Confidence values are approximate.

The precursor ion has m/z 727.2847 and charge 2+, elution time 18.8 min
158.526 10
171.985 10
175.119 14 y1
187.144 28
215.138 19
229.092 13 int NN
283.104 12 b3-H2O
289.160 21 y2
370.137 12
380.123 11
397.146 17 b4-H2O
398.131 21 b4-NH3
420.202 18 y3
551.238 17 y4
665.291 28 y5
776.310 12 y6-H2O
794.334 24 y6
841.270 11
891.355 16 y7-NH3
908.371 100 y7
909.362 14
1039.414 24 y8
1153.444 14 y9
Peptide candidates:
1. EGNNMNENMMNR	99%
PTMs: none
Chemical formula: C53H88N20O22S3
Precursor mass error: +0.3 ppm
Explained intensity: 75%
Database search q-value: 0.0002
Observed mass: 1452.555 Da
Order not fixed by the main ion series: E1-N3

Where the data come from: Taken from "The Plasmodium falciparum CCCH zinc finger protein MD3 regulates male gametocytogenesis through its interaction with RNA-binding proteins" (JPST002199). Proteins were subjected to digestion with trypsin. Ion dissociation was performed by HCD.